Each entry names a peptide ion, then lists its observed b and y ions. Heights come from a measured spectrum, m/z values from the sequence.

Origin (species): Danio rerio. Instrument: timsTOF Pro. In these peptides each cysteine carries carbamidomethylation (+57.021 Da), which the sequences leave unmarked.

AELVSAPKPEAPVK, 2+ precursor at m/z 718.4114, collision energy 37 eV
201.087/263 <b_2>
314.171/999 <b_3>
343.234/653 <y_3>
413.239/283 <b_4>
414.271/400 <y_4>
500.271/200 <b_5>
543.314/44 <y_5>
571.309/244 <b_6>
640.366/210 <y_6>
768.461/122 <y_7>
865.514/297 <y_8>
893.509/97 <b_9>
936.551/122 <y_9>
1022.552/127 <b_10>
1023.583/112 <y_10>
1093.589/136 <b_11>
1122.652/175 <y_11>
1235.736/132 <y_12>
1289.710/210 <b_13>

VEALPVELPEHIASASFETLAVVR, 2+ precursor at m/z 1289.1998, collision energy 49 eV
229.118/401 <b_2>
274.187/365 <y_2>
300.155/372 <b_3>
373.256/372 <y_3>
413.239/379 <b_4>
444.293/292 <y_4>
510.292/445 <b_5>
557.377/270 <y_5>
609.361/569 <b_6>
658.425/262 <y_6>
738.403/722 <b_7>
787.467/182 <y_7>
851.487/999 <b_8>
934.536/219 <y_8>
948.540/160 <b_9>
1021.568/284 <y_9>
1077.583/80 <b_10>
1092.605/379 <y_10>
1179.637/314 <y_11>
1214.642/438 <b_11>
1250.674/561 <y_12>
1327.726/87 <b_12>
1363.758/175 <y_13>
1398.763/73 <b_13>
1485.795/262 <b_14>
1500.817/131 <y_14>

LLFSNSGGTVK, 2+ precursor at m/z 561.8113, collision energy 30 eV
227.175/47 <b_2>
347.229/197 <y_3>
374.244/188 <b_3>
404.250/164 <y_4>
461.272/356 <y_5>
461.276/431 <b_4>
548.304/220 <y_6>
662.347/305 <y_7>
662.351/300 <b_6>
749.379/999 <y_8>
896.447/422 <y_9>
1009.531/174 <y_10>

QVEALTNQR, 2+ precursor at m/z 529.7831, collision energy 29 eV
228.134/245 <b_2>
303.178/179 <y_2>
357.177/102 <b_3>
417.220/203 <y_3>
428.214/158 <b_4>
518.268/999 <y_4>
541.298/77 <b_5>
631.352/424 <y_5>
702.389/165 <y_6>
831.432/445 <y_7>
884.447/32 <b_8>
930.500/95 <y_8>

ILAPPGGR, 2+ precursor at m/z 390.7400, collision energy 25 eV
227.175/202 <b_2>
289.162/435 <y_3>
298.213/248 <b_3>
386.215/846 <y_4>
395.265/80 <b_4>
483.267/999 <y_5>
554.305/999 <y_6>
667.389/465 <y_7>

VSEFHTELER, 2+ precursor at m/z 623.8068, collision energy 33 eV
304.162/207 <y_2>
316.150/67 <b_3>
417.246/614 <y_3>
463.219/592 <b_4>
546.288/385 <y_4>
600.278/533 <b_5>
647.336/999 <y_5>
701.325/222 <b_6>
784.395/747 <y_6>
830.368/192 <b_7>
931.463/363 <y_7>
943.452/67 <b_8>
1060.506/237 <y_8>
1072.495/96 <b_9>
1147.538/81 <y_9>

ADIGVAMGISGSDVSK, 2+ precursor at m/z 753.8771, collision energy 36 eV
234.145/274 <y_2>
300.155/270 <b_3>
333.213/205 <y_3>
357.177/999 <b_4>
448.240/356 <y_4>
456.245/815 <b_5>
527.282/802 <b_6>
535.272/45 <y_5>
592.294/413 <y_6>
658.323/172 <b_7>
679.326/553 <y_7>
715.344/111 <b_8>
792.410/233 <y_8>
828.428/90 <b_9>
849.431/979 <y_9>
915.460/98 <b_10>
972.482/41 <b_11>
980.472/405 <y_10>
1051.509/491 <y_11>
1150.577/176 <y_12>
1207.599/147 <y_13>